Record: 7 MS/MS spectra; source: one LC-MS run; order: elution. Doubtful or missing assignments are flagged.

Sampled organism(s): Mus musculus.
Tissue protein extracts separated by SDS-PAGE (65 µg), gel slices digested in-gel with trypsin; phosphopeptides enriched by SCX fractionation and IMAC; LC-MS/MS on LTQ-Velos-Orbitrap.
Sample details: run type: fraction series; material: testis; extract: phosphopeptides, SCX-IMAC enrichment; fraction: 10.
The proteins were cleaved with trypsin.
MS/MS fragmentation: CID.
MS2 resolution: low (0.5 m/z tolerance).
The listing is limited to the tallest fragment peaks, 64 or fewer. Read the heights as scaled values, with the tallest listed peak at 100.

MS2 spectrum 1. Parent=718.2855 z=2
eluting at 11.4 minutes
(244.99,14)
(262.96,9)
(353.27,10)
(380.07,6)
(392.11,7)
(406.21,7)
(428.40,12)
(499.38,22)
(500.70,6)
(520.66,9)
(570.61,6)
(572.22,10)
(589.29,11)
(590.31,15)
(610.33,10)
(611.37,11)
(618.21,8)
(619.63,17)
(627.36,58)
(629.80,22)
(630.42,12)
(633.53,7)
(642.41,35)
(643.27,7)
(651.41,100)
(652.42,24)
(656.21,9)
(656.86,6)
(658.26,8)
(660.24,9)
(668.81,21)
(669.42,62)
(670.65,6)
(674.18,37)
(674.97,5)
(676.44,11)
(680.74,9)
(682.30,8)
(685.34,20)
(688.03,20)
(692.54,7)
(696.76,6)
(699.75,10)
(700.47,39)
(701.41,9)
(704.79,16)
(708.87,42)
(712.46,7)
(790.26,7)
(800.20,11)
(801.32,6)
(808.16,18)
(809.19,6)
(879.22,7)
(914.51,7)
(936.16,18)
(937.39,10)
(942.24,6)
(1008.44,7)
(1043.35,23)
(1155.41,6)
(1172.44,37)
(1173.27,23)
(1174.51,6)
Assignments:
y2 +ED 262.96
y3 +E 392.11
y7 808.16
y8 +A 879.22
y9 +G 936.16
b5 428.40
b6 +A 499.38
b8 +GA 627.36
b11 +GDD 914.51
b12 +E 1043.35
b13 +E 1172.44
b14++ +E 651.41
y2-H2O 244.99
y5-H2O 618.21
y7-H2O 790.26
b4-H2O 353.27
b8-NH3 610.33
b13-NH3 1155.41
precursor-H2O++ 708.87
y7 iso1 809.19
b13 iso1 1173.27
Shortlist: {"KGQGGAGAGDDEEED picked at isotope +1": "very likely"}
Molecular formula: C54H83N17O29

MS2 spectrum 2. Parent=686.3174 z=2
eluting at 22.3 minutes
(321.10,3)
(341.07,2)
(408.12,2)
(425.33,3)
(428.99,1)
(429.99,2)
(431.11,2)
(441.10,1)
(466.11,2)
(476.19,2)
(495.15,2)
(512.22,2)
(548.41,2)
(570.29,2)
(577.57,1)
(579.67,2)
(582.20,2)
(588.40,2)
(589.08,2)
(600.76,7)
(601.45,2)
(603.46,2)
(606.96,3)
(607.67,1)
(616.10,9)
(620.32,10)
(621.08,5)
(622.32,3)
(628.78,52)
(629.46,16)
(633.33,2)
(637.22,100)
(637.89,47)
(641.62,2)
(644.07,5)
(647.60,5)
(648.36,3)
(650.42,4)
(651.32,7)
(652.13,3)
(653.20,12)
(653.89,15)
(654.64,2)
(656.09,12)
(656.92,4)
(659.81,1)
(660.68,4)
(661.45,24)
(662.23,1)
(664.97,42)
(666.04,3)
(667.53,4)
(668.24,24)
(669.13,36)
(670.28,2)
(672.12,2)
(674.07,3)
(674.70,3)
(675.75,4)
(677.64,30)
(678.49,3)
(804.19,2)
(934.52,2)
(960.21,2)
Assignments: none made
Shortlist: none found

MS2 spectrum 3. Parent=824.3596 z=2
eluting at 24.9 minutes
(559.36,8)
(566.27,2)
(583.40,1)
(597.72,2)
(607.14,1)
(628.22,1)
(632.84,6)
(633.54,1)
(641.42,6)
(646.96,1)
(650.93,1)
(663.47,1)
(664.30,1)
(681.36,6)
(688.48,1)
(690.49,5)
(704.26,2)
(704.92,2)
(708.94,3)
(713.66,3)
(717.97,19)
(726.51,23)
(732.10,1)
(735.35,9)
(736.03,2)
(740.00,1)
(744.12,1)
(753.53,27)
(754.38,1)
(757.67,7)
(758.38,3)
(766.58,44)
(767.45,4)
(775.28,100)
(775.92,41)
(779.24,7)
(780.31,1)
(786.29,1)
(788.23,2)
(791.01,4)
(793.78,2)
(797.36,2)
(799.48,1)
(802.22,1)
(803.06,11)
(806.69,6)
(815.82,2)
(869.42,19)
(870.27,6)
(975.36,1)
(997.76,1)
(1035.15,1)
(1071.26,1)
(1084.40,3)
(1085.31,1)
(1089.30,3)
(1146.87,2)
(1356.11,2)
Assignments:
y5 559.36
y8 +PNV 869.42
y10 +SK 1084.40
y12++ +S[Phospho]K 690.49
b6 779.24
b9 +PNV 1089.30
b6-H3PO4 681.36
precursor-H3PO4++ 775.28
b6 iso1 780.31
y8 iso1 870.27
y10 iso1 1085.31
Shortlist: {"S[Phospho]TS[Phospho]KSKPNVPAESR": "long shot", "S[Phospho]TSKS[Phospho]KPNVPAESR": "long shot", "ST[Phospho]S[Phospho]KSKPNVPAESR": "long shot", "ST[Phospho]SKS[Phospho]KPNVPAESR": "long shot"}
These differ only in where the modification sits.

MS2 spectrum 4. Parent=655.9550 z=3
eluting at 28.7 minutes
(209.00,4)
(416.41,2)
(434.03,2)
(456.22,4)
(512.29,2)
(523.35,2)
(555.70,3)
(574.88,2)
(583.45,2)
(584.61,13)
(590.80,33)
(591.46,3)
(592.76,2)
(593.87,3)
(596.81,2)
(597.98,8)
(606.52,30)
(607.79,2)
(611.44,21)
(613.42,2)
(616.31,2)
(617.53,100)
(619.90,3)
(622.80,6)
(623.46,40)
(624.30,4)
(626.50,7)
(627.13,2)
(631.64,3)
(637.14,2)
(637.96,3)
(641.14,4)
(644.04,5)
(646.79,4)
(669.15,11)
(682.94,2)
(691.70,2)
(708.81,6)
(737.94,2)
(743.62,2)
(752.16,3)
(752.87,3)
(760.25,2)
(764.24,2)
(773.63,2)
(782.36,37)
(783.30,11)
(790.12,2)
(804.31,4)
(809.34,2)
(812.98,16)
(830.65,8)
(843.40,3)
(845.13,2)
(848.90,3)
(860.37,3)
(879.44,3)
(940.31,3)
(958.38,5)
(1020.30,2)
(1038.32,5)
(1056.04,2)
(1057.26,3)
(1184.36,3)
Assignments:
y8 782.36
y10++ +LK 512.29
y11++ +S 555.70
y13++ +PE 669.15
y16++ +S[Phospho]SS[Phospho] 879.44
b2 +HA 209.00
b10 1184.36
y12-H2O++ 611.44
y16-H3PO4++ 830.65
b8-H3PO4 845.13
b9-H3PO4 958.38
b9-H2O 1038.32
y6 or b10-NH3++ 584.61
precursor-H3PO4+++ 623.46
y8 iso1 783.30
Shortlist: {"HAS[Phospho]SS[Phospho]PESLKPTPAPGSR": "toss-up", "HASS[Phospho]S[Phospho]PESLKPTPAPGSR": "toss-up", "HAS[Phospho]S[Phospho]SPESLKPTPAPGSR": "long shot", "HASSS[Phospho]PES[Phospho]LKPTPAPGSR": "long shot"}
These differ only in where the modification sits.

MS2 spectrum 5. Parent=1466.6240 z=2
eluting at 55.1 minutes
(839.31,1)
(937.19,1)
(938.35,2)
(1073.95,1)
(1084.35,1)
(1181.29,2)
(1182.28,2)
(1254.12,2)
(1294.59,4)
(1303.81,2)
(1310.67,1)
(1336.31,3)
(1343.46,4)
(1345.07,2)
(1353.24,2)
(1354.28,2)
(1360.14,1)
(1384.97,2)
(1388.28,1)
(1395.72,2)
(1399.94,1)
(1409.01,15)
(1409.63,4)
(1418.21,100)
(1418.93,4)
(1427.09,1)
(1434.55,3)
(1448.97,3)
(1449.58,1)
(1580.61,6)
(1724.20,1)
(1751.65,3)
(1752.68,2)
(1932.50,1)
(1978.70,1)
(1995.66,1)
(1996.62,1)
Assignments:
y15 1751.65
b9 1181.29
b11 +GD 1353.24
b7-H3PO4 839.31
b11-NH3 1336.31
b9 iso1 1182.28
b11 iso1 1354.28
y15 iso1 1752.68
Shortlist: {"RGS[Phospho]MFYDEDGDLAHEFYEETIVTK": "likely", "RGSMFY[Phospho]DEDGDLAHEFYEETIVTK": "long shot"}
These differ only in where the modification sits.

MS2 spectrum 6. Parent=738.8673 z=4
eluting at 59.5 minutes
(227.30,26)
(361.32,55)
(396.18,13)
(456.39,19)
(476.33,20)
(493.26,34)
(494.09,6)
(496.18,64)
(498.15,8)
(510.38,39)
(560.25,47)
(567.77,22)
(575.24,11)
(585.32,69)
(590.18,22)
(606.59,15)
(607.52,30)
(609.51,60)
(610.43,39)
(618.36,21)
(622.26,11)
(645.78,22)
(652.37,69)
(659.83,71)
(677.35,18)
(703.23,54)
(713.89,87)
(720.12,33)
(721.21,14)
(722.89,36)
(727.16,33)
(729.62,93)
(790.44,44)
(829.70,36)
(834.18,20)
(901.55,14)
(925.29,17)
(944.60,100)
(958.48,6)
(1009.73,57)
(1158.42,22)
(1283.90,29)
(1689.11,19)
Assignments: none made
Shortlist: not identified

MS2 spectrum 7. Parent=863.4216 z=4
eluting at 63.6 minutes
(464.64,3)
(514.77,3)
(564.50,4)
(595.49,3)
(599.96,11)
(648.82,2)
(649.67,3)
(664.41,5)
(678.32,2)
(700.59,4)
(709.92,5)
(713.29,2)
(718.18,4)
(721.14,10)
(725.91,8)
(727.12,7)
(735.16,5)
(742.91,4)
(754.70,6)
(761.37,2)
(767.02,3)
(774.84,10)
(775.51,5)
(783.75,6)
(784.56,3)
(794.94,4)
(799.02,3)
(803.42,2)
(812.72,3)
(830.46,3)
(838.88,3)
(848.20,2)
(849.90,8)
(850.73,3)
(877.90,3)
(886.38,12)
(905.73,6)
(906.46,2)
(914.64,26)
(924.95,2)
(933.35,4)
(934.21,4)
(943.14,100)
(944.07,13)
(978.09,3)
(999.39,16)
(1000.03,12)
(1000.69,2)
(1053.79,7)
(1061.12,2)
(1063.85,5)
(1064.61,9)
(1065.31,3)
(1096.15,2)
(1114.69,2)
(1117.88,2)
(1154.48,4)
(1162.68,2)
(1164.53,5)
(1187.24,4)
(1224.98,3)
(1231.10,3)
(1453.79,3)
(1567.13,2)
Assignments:
y11++ 599.96
y12++ +E 664.41
y13++ +L 721.14
y15++ +EE 849.90
y16++ +E 914.64
y17++ +G 943.14
y18++ +L 999.39
y21++ +FVE 1187.24
y24+++ +PSV 886.38
b13 1453.79
b13-H3PO4++ 678.32
b14-H3PO4++ 735.16
b14-H2O++ 774.84
Shortlist: {"AEKTS[Phospho]PTPSVFVELGEEELEAVTARPEAVER": "toss-up", "AEKTSPT[Phospho]PSVFVELGEEELEAVTARPEAVER": "long shot", "AEKTSPTPS[Phospho]VFVELGEEELEAVTARPEAVER": "long shot", "AEKT[Phospho]SPTPSVFVELGEEELEAVTARPEAVER": "long shot"}
These differ only in where the modification sits.